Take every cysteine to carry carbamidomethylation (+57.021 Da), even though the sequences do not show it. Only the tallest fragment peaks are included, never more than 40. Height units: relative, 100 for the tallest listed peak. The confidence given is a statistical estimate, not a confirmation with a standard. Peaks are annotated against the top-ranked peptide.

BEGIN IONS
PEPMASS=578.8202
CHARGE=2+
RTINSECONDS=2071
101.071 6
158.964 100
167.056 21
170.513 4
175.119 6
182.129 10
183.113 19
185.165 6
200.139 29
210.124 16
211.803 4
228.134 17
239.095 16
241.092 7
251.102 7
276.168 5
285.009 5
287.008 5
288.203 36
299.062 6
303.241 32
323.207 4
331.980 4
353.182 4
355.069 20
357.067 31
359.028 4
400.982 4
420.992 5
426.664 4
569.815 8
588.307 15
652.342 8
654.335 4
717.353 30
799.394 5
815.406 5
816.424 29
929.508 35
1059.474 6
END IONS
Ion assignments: 175.119 -> y1; 288.203 -> y2; 588.307 -> y5; 717.353 -> y6; 816.424 -> y7; 929.508 -> y8; 228.134 -> b2; 799.394 -> y7-17; 210.124 -> b2-18; 323.207 -> b3-18; 101.071 -> a1; 200.139 -> a2; 569.815 -> p-18^2
Best match: QVIVEQGDIR, 99%
PTMs: none
Calculated mass: 1155.6248 Da
Explained intensity: 41%
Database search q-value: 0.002
Protein: Magnesium-chelatase subunit ChlD (chlD, P72772)
Protein positions: 461-470
Observed mass: 1155.626 Da
Stretches of unproven order: Q1-V2, Q6-D8

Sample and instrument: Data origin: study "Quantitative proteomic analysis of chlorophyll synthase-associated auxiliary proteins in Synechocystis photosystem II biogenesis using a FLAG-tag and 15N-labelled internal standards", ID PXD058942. Organism(s): Synechocystis sp. PCC 6803. Recorded for this sample: strain: FLAG-ChlG/ΔchlG/ΔhliC; genotype: FLAG-tagged ChlG, chlG deletion, hliC knockout; material: thylakoid membranes; treatment: high light (300 µmol photons m-2 s-1); time: 2 h high light; medium: BG11; extract: anti-FLAG pulldown of FLAG-ChlG complexes. Cleaved with trypsin. Acquisition instrument: Q Exactive HF.